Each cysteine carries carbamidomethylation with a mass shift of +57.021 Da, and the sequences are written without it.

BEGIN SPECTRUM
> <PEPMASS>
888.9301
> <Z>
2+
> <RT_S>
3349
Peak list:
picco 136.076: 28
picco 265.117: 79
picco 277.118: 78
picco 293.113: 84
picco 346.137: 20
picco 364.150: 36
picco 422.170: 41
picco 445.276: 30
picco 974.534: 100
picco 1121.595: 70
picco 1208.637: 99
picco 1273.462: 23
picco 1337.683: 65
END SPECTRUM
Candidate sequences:
* EYFESFGEVLMAQVK: 90%
PTMs: none | Error: +0.9 ppm | Cleavages seen: 6 of 14 | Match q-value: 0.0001 | Species: Nezara viridula | Neutral mass: 1775.846 Da
Assignments:
136.076  immonium Y
265.117  a2
277.118  internal FE
293.113  b2
346.137  internal FES-18
364.150  internal FES
422.170  b3-18
445.276  y4
974.534  y9
1121.595  y10
1208.637  y11
1337.683  y12

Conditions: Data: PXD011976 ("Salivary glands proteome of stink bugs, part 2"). Source organism: Nezara viridula. Sample conditions: material: salivary glands; sex and stage: mature female; extract: soluble protein extract, trypsin digest. Proteins were cut into peptides with trypsin. MS used: Q Exactive Plus.